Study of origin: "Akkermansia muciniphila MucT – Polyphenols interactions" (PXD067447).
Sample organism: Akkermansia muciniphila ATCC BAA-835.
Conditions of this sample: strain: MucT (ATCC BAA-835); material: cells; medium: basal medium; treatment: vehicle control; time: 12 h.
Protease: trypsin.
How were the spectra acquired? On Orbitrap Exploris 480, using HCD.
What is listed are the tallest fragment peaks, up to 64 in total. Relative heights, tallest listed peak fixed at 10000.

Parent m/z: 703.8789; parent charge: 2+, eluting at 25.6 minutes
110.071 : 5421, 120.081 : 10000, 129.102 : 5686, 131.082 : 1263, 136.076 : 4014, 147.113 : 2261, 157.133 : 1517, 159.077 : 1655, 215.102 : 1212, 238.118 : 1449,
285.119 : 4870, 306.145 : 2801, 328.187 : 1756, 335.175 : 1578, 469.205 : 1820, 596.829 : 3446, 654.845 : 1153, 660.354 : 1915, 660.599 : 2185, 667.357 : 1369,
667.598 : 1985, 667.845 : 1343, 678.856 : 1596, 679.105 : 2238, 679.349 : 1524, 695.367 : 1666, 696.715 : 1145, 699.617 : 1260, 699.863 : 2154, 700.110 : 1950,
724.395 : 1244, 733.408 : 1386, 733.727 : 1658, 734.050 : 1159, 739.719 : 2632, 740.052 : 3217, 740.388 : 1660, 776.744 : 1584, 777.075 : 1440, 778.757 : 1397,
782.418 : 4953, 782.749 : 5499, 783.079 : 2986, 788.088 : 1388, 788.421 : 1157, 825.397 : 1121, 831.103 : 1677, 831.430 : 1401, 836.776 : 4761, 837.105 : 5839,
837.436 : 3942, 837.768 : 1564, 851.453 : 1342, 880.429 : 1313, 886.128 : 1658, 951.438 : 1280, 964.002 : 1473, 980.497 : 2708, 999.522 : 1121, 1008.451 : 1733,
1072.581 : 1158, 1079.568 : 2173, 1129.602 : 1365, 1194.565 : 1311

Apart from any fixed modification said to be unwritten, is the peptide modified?
Negative.

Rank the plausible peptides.
1. VDIVENRFVGMK (prob. 99%)

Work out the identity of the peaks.
imm. F (120.081), y(1)-H2O (129.102), y(10)(2+) (596.829), y(8) (980.497), y(1) (147.113), y(9) (1079.568), b(3) (328.187), p-NH3(2+) (695.367), y(3) (335.175), b(10) (1129.602), y(7) (851.453), b(2) (215.102), b(9) (1072.581)